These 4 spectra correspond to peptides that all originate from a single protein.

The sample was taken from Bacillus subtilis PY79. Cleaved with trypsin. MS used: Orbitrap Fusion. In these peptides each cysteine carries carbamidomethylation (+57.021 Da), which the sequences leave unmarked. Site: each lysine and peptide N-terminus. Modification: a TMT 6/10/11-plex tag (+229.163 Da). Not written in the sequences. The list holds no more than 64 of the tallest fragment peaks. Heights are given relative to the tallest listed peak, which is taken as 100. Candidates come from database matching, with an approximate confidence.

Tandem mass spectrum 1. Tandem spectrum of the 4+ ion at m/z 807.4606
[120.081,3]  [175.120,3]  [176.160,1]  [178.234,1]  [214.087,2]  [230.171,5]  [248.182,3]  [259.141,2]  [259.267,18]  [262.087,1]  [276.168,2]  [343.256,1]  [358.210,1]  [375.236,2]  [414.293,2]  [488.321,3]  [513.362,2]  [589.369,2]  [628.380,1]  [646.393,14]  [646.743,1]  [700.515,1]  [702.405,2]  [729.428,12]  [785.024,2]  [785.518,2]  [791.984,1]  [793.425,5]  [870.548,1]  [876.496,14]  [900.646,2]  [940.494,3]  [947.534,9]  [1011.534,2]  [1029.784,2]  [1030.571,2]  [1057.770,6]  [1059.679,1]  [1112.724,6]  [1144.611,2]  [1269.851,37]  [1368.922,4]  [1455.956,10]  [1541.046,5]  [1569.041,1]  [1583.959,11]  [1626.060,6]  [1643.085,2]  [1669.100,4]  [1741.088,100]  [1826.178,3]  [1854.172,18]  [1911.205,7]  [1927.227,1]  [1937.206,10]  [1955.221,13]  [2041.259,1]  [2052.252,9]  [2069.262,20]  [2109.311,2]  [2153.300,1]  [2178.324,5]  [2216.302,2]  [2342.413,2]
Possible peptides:
* LKKPDVSLGDITNM(+15.99)AFM(+15.99)GTIVTR: 0.99
Fragment matches: y1+ +R at 175.12 | y2+ +T at 276.17 | y3+ +V at 375.24 | y4+ +I at 488.32 | y5+ +T at 589.37 | y6+ +G at 646.39 | y7+ +M(+15.99) at 793.43 | y8+ +F at 940.49 | y9+ +A at 1011.53 | b1+ +L at 343.26 | b2+ +K at 700.52 | b3+ +K at 1057.77 | b5+ +PD at 1269.85 | b6+ +V at 1368.92 | b7+ +S at 1455.96 | b8+ +L at 1569.04 | b8++ at 785.02 | b9+ +G at 1626.06 | b10+ +D at 1741.09 | b11+ +I at 1854.17 | b12+ +T at 1955.22 | b13+ +N at 2069.26 | b14+ +M(+15.99) at 2216.30 | y2-NH3+ at 259.14 | y3-NH3+ at 358.21 | y6-H2O+ at 628.38 | y7-CH4SO+ at 729.43 | y8-CH4SO+ at 876.50 | y9-CH4SO+ at 947.53 | b12-H2O+ at 1937.21 | b13-NH3+ at 2052.25 | a3+ at 1029.78 | a8+ at 1541.05 | a11+ at 1826.18 | a12+ at 1927.23 | a13+ at 2041.26 | int(NM(+15.99)) at 262.09 | immonium F at 120.08 | tag ion at 230.17

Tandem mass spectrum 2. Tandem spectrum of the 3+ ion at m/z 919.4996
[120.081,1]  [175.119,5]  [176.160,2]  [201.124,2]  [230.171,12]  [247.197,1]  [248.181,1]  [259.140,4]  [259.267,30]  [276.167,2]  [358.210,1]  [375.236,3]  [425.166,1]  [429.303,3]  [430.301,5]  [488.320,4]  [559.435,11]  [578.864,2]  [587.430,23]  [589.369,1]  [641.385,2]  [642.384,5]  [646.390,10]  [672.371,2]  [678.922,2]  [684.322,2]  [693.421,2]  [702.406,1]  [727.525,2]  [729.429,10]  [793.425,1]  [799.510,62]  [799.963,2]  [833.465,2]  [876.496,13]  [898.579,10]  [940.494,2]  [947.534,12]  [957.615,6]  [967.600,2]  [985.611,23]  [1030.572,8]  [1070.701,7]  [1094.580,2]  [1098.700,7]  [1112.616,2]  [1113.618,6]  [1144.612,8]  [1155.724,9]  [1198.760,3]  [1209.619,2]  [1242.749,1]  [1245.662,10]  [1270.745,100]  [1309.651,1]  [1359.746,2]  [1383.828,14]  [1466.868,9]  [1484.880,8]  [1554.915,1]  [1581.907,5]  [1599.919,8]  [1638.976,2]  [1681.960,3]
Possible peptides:
* KPDVSLGDITNM(+15.99)AFM(+15.99)GTIVTR: 0.99
Fragment matches: y1+ +R at 175.12 | y2+ +T at 276.17 | y3+ +V at 375.24 | y4+ +I at 488.32 | y5+ +T at 589.37 | y6+ +G at 646.39 | y7+ +M(+15.99) at 793.43 | y8+ +F at 940.49 | b1+ +K at 587.43 | b3+ +PD at 799.51 | b4+ +V at 898.58 | b5+ +S at 985.61 | b6+ +L at 1098.70 | b7+ +G at 1155.72 | b8+ +D at 1270.75 | b9+ +I at 1383.83 | b10+ +T at 1484.88 | b11++ +N at 799.96 | y2-NH3+ at 259.14 | y3-NH3+ at 358.21 | y7-CH4SO+ at 729.43 | y8-CH4SO+ at 876.50 | y9-CH4SO+ at 947.53 | b5-H2O+ at 967.60 | b10-H2O+ at 1466.87 | b11-NH3+ at 1581.91 | b12-CH4SO+ at 1681.96 | a1+ at 559.44 | a5+ at 957.62 | a6+ at 1070.70 | a8+ at 1242.75 | int(SL) at 201.12 | immonium F at 120.08 | tag ion at 230.17

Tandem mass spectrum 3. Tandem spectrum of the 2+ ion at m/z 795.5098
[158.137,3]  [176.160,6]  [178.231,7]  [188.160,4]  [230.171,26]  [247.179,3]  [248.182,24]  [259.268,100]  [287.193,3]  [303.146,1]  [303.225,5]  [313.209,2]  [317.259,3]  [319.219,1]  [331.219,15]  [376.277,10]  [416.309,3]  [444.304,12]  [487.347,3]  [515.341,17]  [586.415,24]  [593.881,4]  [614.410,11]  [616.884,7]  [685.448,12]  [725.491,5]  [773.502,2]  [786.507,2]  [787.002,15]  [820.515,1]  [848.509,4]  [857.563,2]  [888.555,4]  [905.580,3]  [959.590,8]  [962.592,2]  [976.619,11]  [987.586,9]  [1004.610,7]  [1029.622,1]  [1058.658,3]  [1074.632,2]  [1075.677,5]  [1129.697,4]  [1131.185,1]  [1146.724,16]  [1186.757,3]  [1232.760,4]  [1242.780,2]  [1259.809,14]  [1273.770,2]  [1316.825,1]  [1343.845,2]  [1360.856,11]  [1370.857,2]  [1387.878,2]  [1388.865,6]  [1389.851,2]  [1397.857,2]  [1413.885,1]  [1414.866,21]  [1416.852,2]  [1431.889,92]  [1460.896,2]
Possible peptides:
* TIAVAYRPIK: 0.99
Fragment matches: y1+ +K at 376.28 | y3+ +PI at 586.42 | y5+ +YR at 905.58 | y6+ +A at 976.62 | y7+ +V at 1075.68 | y8+ +A at 1146.72 | y9+ +I at 1259.81 | b1+ +T at 331.22 | b2+ +I at 444.30 | b3+ +A at 515.34 | b4+ +V at 614.41 | b5+ +A at 685.45 | b6+ +Y at 848.51 | b7+ +R at 1004.61 | y4-NH3+ at 725.49 | y5-NH3+ at 888.56 | y6-NH3+ at 959.59 | y7-NH3+ at 1058.66 | y8-NH3+ at 1129.70 | y9-NH3+ at 1242.78 | b7-NH3+ at 987.59 | a1+ at 303.23 | a2+ at 416.31 | a3+ at 487.35 | a6+ at 820.52 | prec-H2O++ at 786.51 | prec-NH3++ at 787.00 | tag ion at 230.17

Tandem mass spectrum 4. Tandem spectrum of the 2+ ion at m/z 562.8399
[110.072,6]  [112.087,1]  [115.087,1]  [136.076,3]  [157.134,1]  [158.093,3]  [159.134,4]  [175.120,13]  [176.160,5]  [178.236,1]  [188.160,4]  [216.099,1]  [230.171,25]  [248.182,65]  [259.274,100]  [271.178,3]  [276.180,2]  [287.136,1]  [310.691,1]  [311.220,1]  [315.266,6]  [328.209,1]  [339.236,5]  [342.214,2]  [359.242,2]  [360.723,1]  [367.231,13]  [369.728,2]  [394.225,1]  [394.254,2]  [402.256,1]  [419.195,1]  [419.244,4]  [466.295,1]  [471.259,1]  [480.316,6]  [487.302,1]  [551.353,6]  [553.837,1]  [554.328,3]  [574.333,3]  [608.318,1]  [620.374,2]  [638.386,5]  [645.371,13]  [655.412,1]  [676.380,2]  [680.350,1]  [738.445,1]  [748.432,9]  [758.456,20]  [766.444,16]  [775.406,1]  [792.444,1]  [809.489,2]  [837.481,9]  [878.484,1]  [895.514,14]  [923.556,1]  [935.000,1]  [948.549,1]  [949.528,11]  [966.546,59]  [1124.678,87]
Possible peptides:
* HLASQALR: 0.99
Fragment matches: y1+ +R at 175.12 | y3+ +AL at 359.24 | y4+ +Q at 487.30 | y5+ +S at 574.33 | y6+ +A at 645.37 | y7+ +L at 758.46 | b1+ +H at 367.23 | b2+ +L at 480.32 | b3+ +A at 551.35 | b4+ +S at 638.39 | b5+ +Q at 766.44 | b6+ +A at 837.48 | b6++ at 419.24 | y1-NH3+ at 158.09 | y2-NH3+ at 271.18 | y3-NH3+ at 342.21 | b4-H2O+ at 620.37 | b4-H2O++ at 310.69 | b5-H2O+ at 748.43 | a1+ at 339.24 | a5+ at 738.45 | a6+ at 809.49 | prec-H2O++ at 553.84 | prec-NH3++ at 554.33 | prec+ at 1124.68 | int(ASQ) at 287.14 | immonium H at 110.07 | immonium R-NH3 at 112.09 | tag ion at 230.17

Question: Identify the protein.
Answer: Calcium-transporting ATPase (yloB, O34431).

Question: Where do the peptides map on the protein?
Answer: LKKPDVSLGDITNMAFMGTIVTR (179-201), KPDVSLGDITNMAFMGTIVTR (181-201), HLASQALR (494-501), TIAVAYRPIK (502-511).

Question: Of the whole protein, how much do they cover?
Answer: Coverage = 41/890 residues = 5%.